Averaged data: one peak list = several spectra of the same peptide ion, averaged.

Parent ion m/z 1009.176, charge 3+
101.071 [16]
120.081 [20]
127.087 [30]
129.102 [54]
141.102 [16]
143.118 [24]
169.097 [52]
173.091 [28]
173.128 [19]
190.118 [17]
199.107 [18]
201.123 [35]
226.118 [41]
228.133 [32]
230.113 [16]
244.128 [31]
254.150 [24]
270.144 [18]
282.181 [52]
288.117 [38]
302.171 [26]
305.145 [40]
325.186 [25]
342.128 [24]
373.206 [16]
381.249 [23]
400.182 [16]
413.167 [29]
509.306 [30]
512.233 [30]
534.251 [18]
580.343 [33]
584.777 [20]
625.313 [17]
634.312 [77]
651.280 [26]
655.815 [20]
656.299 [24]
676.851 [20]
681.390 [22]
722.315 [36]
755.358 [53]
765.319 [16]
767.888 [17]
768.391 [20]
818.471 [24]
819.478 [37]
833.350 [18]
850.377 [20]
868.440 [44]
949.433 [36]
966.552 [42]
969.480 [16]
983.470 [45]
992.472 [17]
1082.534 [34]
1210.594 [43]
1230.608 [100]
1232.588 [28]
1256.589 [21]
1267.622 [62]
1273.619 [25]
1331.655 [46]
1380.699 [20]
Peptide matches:
  DKPEDAVLDVQGIAT[Carbamyl]VTPAIVQAC[Carbamidomethyl]TQDK [99%]
Modified residues: carbamylation on T15 and carbamidomethylation on C24; Calculated mass: 3024.5074 Da; Matched intensity: 57%; Order not fixed by the main ion series: D1-K2, P3-A6, A14-V16, P18-I20, C24-K28
Ions assigned: Q immonium = 101.071 | y1-H2O = 129.102 | b2-H2O = 226.118 | b2 = 244.128 | internal TPA = 270.144 | internal PAI = 282.181 | internal PED = 342.128 | internal PAIV = 381.249 | internal DVQG = 400.182 | internal PEDA = 413.167 | internal PAIVQ = 509.306 | internal PEDAV = 512.233 | internal PAIVQA = 580.343 | b12-H2O^2 = 625.313 | b12^2 = 634.312 | y5 = 651.280 | b6 = 656.299 | y6 = 722.315 | b7 = 755.358 | y7-NH3 = 833.350 | y7 = 850.377 | b8 = 868.440 | y8 = 949.433 | b9 = 983.470 | b10 = 1082.534 | b11 = 1210.594 | y11 = 1230.608 | b12 = 1267.622 | y12 = 1331.655 | b13 = 1380.699

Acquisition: Biological source: Escherichia coli. The data were collected using HCD fragmentation.